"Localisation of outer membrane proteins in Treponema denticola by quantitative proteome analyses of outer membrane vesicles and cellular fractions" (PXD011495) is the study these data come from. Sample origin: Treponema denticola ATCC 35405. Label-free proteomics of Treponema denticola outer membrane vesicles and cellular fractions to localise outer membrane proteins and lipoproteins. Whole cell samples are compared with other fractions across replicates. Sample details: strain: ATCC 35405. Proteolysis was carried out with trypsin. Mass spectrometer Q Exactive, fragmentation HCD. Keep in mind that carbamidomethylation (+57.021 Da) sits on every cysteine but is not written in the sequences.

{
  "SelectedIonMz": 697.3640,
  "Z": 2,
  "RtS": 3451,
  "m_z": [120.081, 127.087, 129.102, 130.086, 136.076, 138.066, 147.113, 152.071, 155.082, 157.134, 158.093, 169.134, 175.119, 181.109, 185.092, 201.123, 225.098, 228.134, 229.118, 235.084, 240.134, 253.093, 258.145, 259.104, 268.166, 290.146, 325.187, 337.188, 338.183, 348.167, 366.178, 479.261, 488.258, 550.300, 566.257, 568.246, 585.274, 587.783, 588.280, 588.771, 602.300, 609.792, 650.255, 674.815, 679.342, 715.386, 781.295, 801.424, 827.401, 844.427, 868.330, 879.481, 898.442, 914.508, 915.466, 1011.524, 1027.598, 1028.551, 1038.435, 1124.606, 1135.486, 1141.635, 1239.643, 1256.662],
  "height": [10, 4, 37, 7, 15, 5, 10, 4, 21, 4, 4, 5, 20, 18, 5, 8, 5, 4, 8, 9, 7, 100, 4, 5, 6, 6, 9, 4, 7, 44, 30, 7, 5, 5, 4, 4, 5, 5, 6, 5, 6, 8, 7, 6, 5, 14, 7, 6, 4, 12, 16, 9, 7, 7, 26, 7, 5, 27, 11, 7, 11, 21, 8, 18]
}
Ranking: {"HDILAELNAAGRN": "99%"}
Theoretical neutral mass: 1392.7110 Da; Intensity explained: 55%; Protein match: Flagellar assembly factor FliW (fliW, Q73K68); Protein positions: 135-147; Protein's organism: Treponema denticola
Identified fragments: 201.123 (int. DI-28); 225.098 (a2); 228.134 (int. LN); 229.118 (int. DI); 235.084 (b2-18); 253.093 (b2); 338.183 (a3); 348.167 (b3-18); 366.178 (b3); 479.261 (b4); 488.258 (y5); 550.300 (b5); 585.274 (y6-17); 602.300 (y6); 679.342 (b6); 715.386 (y7); 827.401 (y8-17); 844.427 (y8); 898.442 (y9-17); 915.466 (y9); 1011.524 (y10-17); 1028.551 (y10); 1124.606 (y11-17); 1141.635 (y11); 1239.643 (y12-17); 1256.662 (y12)